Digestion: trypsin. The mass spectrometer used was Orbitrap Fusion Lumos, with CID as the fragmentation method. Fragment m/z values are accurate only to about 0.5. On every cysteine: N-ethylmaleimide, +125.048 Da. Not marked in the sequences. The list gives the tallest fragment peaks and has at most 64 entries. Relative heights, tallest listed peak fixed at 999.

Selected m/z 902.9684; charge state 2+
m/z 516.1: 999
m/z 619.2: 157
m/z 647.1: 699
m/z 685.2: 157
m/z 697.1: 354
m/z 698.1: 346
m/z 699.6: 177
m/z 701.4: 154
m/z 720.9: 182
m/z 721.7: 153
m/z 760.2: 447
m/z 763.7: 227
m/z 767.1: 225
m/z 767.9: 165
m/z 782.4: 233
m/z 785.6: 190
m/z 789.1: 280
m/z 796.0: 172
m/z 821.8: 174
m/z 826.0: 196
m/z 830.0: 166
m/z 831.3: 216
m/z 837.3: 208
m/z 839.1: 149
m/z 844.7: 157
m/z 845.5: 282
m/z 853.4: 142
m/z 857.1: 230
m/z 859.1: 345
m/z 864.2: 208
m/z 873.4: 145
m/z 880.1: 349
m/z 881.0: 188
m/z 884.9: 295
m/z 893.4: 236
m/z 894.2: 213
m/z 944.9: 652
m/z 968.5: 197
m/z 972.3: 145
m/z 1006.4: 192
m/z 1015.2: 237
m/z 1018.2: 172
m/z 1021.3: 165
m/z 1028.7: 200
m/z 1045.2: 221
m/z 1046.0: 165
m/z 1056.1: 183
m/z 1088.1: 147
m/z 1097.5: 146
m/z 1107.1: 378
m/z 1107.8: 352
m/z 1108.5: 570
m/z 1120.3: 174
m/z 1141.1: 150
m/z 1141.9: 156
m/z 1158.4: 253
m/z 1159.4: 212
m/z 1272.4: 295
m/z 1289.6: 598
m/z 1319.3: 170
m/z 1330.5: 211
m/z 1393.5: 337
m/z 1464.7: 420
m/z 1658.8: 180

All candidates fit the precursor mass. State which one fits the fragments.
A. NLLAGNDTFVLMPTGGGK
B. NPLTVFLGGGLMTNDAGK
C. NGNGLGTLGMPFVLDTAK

Answer: A

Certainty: 0.99
Fragment ions: 516.1 -> y6+, 647.1 -> y7+, 697.1 -> y14++, 760.2 -> y8+, 789.1 -> y16++, 859.1 -> y9+, 1006.4 -> y10+, 1045.2 -> b10+, 1107.1 -> y11+, 1158.4 -> b11+, 1159.4 -> b11+ 13C, 1272.4 -> b12-NH3+, 1289.6 -> b12+, 1393.5 -> y14+, 1464.7 -> y15+, 1658.8 -> b17+